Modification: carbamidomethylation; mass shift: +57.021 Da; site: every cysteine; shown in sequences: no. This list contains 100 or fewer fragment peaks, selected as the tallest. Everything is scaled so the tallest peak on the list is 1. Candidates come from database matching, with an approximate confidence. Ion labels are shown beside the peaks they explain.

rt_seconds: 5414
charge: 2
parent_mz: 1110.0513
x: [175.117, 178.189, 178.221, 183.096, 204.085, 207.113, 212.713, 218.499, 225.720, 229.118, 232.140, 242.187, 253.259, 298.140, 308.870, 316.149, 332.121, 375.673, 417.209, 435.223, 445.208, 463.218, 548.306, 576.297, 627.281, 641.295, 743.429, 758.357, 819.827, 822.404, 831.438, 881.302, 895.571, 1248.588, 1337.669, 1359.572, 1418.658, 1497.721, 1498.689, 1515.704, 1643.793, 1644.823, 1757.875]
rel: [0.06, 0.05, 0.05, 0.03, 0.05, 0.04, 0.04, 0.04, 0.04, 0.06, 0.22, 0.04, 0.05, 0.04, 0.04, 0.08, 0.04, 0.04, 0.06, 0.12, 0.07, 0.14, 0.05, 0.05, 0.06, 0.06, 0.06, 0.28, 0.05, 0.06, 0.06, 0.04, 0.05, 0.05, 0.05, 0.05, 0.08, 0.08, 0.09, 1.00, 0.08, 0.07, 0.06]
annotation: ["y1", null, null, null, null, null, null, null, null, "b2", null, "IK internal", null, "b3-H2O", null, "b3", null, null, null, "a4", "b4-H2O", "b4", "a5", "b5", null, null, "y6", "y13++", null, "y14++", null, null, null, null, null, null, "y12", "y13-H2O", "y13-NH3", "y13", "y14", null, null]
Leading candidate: LDSFIKPPECSSDVNLELR
How sure: 90%
Alternative assignments: none in contention
Theoretical neutral mass: 2218.0940 Da; Intensity explained: 64%; Backbone bonds with an ion: 8 of 18; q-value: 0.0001; Organism: Homo sapiens; Neutral mass: 2218.088 Da; Residues whose order the peaks leave open: L1-D2, P8-D13, V14-L18

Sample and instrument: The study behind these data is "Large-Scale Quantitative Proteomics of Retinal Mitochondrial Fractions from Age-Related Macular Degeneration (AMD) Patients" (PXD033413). Sample source (organism): Homo sapiens. Recorded for this sample: material: retinal pigment epithelium, organelle-enriched fraction; clinical group: no AMD (Minnesota Grading System stage 1). The peptides come from proteins digested with trypsin. The mass spectrometer was Orbitrap Fusion Lumos.